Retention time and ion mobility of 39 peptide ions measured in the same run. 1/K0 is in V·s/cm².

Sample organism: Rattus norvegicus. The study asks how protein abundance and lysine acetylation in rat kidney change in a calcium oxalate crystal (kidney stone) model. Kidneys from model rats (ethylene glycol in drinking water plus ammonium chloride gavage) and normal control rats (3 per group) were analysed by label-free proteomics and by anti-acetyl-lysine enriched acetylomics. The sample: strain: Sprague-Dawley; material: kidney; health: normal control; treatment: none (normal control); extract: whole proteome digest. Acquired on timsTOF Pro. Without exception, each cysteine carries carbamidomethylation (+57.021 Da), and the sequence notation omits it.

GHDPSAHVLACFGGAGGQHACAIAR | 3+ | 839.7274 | 33.1 min | 1.120
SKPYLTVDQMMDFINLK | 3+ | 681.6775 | 79.5 min | 0.900
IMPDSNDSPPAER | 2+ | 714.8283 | 16.6 min | 0.981
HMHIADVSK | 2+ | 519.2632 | 9.0 min | 0.885
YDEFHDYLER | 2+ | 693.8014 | 37.3 min | 1.012
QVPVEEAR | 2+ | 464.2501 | 11.0 min | 0.851
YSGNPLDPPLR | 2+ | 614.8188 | 41.6 min | 0.930
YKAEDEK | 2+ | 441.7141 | 5.1 min | 0.791
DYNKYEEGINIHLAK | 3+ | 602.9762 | 39.4 min | 0.934
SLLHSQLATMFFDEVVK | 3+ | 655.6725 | 79.8 min | 0.887
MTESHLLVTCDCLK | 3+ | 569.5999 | 38.0 min | 0.819
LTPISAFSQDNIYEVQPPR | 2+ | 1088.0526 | 72.0 min | 1.238
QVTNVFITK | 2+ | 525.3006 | 35.7 min | 0.881
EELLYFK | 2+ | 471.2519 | 50.3 min | 0.860
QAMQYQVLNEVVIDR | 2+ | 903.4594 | 66.1 min | 1.143
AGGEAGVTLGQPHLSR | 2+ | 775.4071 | 27.0 min | 1.111
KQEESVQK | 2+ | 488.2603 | 4.4 min | 0.817
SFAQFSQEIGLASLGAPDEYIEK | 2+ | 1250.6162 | 79.8 min | 1.328
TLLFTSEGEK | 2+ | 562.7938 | 38.4 min | 0.903
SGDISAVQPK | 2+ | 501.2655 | 13.4 min | 0.873
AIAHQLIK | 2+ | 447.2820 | 13.5 min | 0.842
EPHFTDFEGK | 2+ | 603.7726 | 27.3 min | 0.903
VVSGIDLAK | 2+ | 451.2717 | 29.6 min | 0.819
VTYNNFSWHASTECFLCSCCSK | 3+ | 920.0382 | 59.6 min | 1.000
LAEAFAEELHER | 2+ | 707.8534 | 38.5 min | 1.052
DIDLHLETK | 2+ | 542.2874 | 35.9 min | 0.891
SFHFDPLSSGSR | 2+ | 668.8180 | 43.4 min | 0.975
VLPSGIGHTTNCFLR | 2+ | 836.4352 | 44.6 min | 1.167
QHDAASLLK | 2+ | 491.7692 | 15.1 min | 0.867
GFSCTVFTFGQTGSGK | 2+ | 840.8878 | 60.4 min | 1.079
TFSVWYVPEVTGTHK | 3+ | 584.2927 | 65.8 min | 0.880
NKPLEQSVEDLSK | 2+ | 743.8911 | 27.1 min | 1.065
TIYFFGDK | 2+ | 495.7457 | 52.8 min | 0.841
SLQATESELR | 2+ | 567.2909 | 21.2 min | 0.913
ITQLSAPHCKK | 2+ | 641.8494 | 8.1 min | 0.998
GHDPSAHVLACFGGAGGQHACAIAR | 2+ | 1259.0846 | 33.2 min | 1.329
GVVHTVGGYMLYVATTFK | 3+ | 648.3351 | 78.1 min | 0.949
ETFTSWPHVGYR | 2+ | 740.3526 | 46.2 min | 1.029
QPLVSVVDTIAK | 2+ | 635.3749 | 63.4 min | 0.996